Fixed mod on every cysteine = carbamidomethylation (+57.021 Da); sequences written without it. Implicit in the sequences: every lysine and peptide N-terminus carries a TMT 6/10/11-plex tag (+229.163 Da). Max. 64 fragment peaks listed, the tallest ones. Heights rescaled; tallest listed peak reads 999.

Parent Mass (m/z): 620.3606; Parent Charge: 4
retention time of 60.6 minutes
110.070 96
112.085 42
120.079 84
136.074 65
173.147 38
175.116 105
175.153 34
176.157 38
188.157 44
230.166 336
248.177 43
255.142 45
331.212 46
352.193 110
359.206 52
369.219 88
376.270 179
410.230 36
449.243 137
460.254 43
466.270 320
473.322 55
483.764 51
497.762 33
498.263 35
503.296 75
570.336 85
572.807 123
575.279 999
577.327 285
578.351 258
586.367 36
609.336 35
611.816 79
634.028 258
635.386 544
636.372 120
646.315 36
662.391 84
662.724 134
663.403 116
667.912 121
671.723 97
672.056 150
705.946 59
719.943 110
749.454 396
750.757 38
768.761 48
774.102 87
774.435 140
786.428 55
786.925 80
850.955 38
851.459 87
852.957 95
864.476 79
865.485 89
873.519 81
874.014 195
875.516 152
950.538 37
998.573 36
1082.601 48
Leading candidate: ETDPKDKIDIGLPPPR (prob. 99%)
Modifications: only the fixed ones
Mass error: -13.3 ppm
Explained intensity: 62%
Protein: Large ribosomal subunit protein mL38 (Mrpl38, Q8K2M0)
Protein positions: 81-96
Measured neutral mass: 2477.413 Da
Order taken from the database: P4-D6, K7-I8
Labelled peaks: 112.09 R-NH3 immonium; 175.12 y1; 230.17 intact tag; 255.14 y2-NH3; 331.21 a1; 352.19 y3-NH3; 359.21 b1; 369.22 y3; 449.24 y4-NH3; 460.25 b2; 466.27 y4; 570.34 int(DPK); 572.81 b6 2+; 575.28 b3; 577.33 b9 3+; 586.37 int(DKI); 634.03 b11 3+; 635.39 y13 3+; 636.37 y6; 667.91 y10 2+; 671.72 b12 3+; 672.06 b12 3+ M+1; 749.45 y7; 864.48 y8; 865.49 b9 2+; 950.54 b11 2+; 998.57 b12-NH3 2+

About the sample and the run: Material from Mus musculus was analysed. The study tests whether sitagliptin, an antidiabetic drug, reduces L-dopa-induced dyskinesia in a mouse model of Parkinson's disease made by unilateral 6-OHDA lesion. Lesioned mice received L-dopa with vehicle or with sitagliptin for 11 days, and striatal proteomes were compared by TMT 11-plex labelling with high-pH fractionation. Sample details: run type: fraction series; material: striatum; mixed conditions: vehicle + L-dopa and sitagliptin + L-dopa; fraction: fraction 01. Peptides were generated by digestion with trypsin. Recorded with HCD fragmentation (instrument: Orbitrap Exploris 240).